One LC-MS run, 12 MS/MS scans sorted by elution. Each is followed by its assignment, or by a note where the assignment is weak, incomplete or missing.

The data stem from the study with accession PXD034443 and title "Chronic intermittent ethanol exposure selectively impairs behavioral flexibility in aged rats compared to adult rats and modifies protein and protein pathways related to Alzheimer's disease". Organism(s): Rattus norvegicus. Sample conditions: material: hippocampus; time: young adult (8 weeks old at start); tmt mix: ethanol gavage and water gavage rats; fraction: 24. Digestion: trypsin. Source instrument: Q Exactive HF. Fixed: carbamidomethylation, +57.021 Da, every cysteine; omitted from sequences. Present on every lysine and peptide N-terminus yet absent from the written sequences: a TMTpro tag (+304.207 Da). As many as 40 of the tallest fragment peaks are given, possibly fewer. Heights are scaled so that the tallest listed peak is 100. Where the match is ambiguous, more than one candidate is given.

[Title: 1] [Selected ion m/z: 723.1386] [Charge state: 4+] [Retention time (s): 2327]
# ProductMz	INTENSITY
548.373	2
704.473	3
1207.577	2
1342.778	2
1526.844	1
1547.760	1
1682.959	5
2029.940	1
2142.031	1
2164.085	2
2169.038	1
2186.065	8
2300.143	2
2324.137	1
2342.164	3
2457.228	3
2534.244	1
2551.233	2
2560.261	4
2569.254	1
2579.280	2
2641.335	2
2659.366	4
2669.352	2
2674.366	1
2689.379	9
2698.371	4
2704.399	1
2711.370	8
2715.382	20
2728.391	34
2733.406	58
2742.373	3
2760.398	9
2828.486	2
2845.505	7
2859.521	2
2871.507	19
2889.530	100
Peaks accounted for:
mz,ion
548.373,y2
704.473,y3
1342.778,y10
1682.959,y13
1207.577,b8
1547.760,b11
2186.065,b18
2342.164,b19
2169.038,b18-NH3
2324.137,b19-H2O
2889.530,prec
Peptide call: GLSYETTESPRPVGQAADRPK with a sodium ion in place of a proton (+21.982 Da) (unlocalised) (prob. 0.40)

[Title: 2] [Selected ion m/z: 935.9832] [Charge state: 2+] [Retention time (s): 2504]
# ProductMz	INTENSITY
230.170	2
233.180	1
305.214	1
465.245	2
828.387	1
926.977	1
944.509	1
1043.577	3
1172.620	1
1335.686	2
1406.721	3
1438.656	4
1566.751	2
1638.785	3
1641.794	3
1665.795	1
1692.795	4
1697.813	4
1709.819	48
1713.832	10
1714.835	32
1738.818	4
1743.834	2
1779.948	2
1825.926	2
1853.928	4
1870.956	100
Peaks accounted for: nothing assigned
Peptide call: no peptide assigned

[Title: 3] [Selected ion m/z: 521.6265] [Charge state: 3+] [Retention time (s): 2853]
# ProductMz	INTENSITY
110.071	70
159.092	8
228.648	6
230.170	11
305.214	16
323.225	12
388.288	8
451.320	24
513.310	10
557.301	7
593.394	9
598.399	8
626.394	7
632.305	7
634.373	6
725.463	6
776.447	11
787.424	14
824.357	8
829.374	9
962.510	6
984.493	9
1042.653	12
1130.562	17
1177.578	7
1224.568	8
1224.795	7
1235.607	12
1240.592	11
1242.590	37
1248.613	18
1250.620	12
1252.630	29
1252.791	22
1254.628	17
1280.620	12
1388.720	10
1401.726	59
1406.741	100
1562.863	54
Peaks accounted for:
mz,ion
451.320,y1
787.424,y4
776.447,b5
984.493,b7
1562.863,prec
305.214,tag ion
Peptide call: SVLGDADQK and a sodium ion in place of a proton (+21.982 Da), position not fixed by the fragments (prob. 0.40)

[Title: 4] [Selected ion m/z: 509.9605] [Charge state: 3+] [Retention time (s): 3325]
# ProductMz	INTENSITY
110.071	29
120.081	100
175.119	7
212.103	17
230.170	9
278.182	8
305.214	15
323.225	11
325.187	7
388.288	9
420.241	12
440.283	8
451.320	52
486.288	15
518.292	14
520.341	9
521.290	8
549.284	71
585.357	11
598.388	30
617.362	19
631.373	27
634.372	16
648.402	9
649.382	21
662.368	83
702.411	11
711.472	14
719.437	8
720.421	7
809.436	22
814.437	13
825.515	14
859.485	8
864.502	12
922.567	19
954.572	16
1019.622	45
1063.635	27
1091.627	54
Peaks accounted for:
mz,ion
451.320,y1
520.341,y2
648.402,y3
719.437,y4
420.241,b1
549.284,b2
662.368,b3
809.436,b4
631.373,y3-NH3
702.411,y4-NH3
521.290,a2
634.372,a3
120.081,imm F
305.214,tag ion
Peptide call: DEIFAQS[Dehydrated]K (prob. 0.90)
Modified residues: dehydration on S7
Source protein: Myosin-10 (Myh10, Q9JLT0)
Order not fixed by the main ion series: none

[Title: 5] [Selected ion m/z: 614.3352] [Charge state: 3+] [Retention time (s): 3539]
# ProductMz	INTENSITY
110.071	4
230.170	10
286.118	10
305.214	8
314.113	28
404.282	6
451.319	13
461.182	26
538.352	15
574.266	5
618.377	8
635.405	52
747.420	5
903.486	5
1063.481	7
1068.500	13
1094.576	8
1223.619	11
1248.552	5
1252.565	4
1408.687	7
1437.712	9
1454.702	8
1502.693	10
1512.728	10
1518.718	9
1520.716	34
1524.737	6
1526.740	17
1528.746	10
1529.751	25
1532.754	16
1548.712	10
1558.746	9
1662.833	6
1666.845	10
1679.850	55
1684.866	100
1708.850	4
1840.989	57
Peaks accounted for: nothing assigned
Peptide call: no confident match

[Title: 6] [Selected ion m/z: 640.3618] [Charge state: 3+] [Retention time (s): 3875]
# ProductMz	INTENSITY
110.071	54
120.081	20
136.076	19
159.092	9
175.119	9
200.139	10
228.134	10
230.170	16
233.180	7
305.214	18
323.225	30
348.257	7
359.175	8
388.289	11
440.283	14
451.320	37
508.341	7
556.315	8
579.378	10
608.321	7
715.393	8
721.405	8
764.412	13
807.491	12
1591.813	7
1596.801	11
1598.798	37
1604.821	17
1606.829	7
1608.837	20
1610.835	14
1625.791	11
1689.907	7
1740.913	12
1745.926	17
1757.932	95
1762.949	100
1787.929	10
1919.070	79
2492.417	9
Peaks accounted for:
mz,ion
451.320,y1
1919.070,prec
305.214,tag ion
Peptide call: QETEQLVSNLK with a sodium ion in place of a proton (+21.982 Da); the site is not settled (prob. 0.25)

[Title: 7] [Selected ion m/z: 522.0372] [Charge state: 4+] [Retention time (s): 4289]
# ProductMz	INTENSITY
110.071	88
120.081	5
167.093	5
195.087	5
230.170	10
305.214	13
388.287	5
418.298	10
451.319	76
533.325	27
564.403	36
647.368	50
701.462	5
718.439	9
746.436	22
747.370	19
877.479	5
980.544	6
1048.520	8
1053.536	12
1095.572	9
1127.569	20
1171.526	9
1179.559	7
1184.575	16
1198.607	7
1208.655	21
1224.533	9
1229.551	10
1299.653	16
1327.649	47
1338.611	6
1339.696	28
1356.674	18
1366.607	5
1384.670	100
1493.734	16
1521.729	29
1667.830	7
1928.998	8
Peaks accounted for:
mz,ion
451.319,y1
564.403,y2
701.462,y3
1095.572,y7
1208.655,y8
1339.696,y9
1667.830,y12
418.298,b1
533.325,b2
647.368,b3
746.436,b4
877.479,b5
1127.569,b7
1198.607,b8
1327.649,b9
1384.670,b10
1521.729,b11
718.439,a4
1299.653,a9
1356.674,a10
1493.734,a11
167.093,internal GH-CO
195.087,internal GH
110.071,imm H
305.214,tag ion
Peptide call: LDNVMLDAEGHIK plus a sodium ion in place of a proton (+21.982 Da), site not determined (prob. 0.90)
Source protein: Protein kinase C gamma type (Prkcg, P63319)

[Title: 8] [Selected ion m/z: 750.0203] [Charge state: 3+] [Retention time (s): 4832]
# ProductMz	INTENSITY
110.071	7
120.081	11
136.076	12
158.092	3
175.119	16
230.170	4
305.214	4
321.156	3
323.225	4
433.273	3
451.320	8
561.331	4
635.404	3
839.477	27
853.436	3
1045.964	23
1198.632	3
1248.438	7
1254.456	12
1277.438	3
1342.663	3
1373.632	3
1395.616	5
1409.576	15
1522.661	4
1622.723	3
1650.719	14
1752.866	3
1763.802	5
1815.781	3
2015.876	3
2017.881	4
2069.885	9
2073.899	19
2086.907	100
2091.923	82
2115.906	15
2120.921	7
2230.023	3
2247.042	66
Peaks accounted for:
mz,ion
175.119,y1
839.477,y6
1395.616,y10
1815.781,y13
433.273,b1
561.331,b2
853.436,b4
1409.576,b8
1522.661,b9
1650.719,b10
1763.802,b11
158.092,y1-NH3
321.156,y2-NH3
1622.723,a10
120.081,imm F
136.076,imm Y
305.214,tag ion
Peptide call: QQYEQCMDLQLFYR with a sodium ion in place of a proton (+21.982 Da); the site is not settled (prob. 0.90)

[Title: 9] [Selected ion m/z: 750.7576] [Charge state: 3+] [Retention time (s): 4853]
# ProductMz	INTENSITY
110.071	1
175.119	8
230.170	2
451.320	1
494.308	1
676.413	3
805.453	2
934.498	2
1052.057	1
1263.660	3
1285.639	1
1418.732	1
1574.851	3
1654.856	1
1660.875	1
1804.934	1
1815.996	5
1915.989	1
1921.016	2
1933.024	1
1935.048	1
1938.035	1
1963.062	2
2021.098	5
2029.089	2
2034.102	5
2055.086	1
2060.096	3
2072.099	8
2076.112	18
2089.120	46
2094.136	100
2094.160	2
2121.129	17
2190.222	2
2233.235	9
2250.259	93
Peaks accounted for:
mz,ion
175.119,y1
676.413,y5
805.453,y6
934.498,y7
1263.660,y10
494.308,b3++
1574.851,b8
1815.996,b10
1963.062,b11
2250.259,prec
Peptide call: KVESLEEEIQFLR plus a sodium ion in place of a proton (+21.982 Da), site not determined (prob. 0.40)

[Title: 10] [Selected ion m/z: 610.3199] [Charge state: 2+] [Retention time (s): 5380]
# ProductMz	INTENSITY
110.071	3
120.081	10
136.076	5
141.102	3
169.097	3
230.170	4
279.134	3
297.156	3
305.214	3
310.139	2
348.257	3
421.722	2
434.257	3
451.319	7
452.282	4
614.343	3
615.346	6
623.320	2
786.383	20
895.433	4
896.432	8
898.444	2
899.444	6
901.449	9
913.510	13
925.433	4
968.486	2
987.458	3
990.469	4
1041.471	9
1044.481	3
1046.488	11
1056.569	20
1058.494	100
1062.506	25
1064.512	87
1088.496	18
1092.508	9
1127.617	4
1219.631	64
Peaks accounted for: nothing assigned
Peptide call: unassigned

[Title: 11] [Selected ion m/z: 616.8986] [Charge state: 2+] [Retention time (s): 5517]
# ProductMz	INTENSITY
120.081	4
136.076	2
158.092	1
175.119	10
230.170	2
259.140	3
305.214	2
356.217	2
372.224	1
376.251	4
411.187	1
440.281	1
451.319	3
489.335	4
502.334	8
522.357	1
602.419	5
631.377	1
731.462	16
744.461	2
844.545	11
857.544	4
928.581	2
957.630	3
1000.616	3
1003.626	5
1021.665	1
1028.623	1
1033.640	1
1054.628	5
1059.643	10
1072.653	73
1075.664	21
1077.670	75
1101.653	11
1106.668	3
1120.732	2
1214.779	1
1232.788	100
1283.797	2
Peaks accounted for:
mz,ion
175.119,y1
502.334,y4
631.377,y5
744.461,y6
857.544,y7
376.251,b1
489.335,b2
602.419,b3
731.462,b4
844.545,b5
957.630,b6
158.092,y1-NH3
259.140,y2-NH3
372.224,y3-NH3
1232.788,prec
305.214,tag ion
Peptide call: ALLELLTR (prob. 0.90)
Modified residues: only the fixed ones
Order not fixed by the main ion series: none

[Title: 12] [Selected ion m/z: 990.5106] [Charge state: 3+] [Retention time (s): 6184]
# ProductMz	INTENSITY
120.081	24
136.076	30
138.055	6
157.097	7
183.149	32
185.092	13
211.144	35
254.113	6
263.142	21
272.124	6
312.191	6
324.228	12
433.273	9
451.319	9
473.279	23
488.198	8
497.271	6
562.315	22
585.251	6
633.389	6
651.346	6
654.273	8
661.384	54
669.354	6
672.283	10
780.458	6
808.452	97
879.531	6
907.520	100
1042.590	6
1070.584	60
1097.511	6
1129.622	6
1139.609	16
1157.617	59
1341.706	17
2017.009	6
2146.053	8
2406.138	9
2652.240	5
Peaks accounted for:
mz,ion
263.142,y2
473.279,y4
433.273,b1
562.315,b2
661.384,b3
808.452,b4
907.520,b5
1070.584,b6
1157.617,b7
1341.706,b9
1139.609,b7-H2O
633.389,a3
780.458,a4
879.531,a5
1042.590,a6
1129.622,a7
157.097,internal SP-CO
183.149,internal PI-CO
185.092,internal SP
211.144,internal PI
254.113,internal SPS-H2O
272.124,internal SPS
312.191,internal TPI
324.228,internal PII
488.198,internal PSSES
497.271,internal PSLGAA
585.251,internal PSPSSE
120.081,imm F
136.076,imm Y
Peptide call: QEVFVYSPSPSSESPSLGAAATPIIM (prob. 0.90)
Modified residues: only the fixed ones
Order not fixed by the main ion series: P8-S9, P10-T22, P23-I24, I25-M26